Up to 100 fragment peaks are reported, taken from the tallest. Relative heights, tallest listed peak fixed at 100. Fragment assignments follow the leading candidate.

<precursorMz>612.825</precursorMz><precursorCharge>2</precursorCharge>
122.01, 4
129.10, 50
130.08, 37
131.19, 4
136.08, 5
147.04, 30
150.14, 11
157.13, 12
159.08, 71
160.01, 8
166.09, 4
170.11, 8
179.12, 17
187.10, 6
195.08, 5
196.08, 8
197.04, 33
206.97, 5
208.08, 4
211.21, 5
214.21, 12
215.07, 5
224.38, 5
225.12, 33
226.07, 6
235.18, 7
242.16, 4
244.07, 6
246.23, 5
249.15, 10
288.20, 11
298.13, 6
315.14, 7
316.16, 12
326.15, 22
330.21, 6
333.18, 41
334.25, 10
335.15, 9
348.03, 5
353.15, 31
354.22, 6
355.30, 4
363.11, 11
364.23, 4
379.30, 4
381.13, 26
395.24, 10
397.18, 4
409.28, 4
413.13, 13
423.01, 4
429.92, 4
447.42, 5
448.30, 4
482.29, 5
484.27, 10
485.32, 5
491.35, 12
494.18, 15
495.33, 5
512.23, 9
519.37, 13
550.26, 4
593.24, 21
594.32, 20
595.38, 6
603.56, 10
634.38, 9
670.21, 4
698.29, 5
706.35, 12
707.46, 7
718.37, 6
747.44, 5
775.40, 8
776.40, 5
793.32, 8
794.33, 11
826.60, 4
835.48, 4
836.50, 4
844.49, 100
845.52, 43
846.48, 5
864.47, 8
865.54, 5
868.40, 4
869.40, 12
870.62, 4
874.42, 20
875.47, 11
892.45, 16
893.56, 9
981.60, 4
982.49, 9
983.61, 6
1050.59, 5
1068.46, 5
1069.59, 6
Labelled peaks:
- a2, 129.10
- y1, 147.04
- b2, 157.13
- immonium W, 159.08
- b3, 244.07
- y2-H2O, 315.14
- y2-NH3, 316.16
- y2, 333.18
- a4, 353.15
- b4-H2O, 363.11
- b4-H2O 13C, 364.23
- b4, 381.13
- y8(2+), 491.35
- y4, 519.37
- y5, 634.38
- b7, 706.35
- b7 13C, 707.46
- y6, 747.44
- b8-H2O, 775.40
- b8, 793.32
- y7, 844.49
- y7 13C, 845.52
- a9, 864.47
- b9-H2O, 874.42
- b9, 892.45
- b9 13C, 893.56
- y8, 981.60
- y9, 1068.46
Match: GVSHPLN(deam)SVWK (0.99)
Modified residues: deamidation on N7; Backbone bonds with an ion: 9 of 10; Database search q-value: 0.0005; Residues the ladder does not order: G1-V2

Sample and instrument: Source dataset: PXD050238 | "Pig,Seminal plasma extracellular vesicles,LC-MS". Taxon: Sus scrofa domesticus. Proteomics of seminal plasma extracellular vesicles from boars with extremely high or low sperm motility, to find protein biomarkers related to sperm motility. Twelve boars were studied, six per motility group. Sample details: strain: Yorkshire; material: seminal plasma extracellular vesicles; extract: ultracentrifugation-isolated vesicles, urea lysis, FASP trypsin digest. Proteolytic enzyme: trypsin. The instrument was Orbitrap Fusion, and the fragmentation method was HCD. Fragment masses are of low resolution, good to about 0.5 m/z.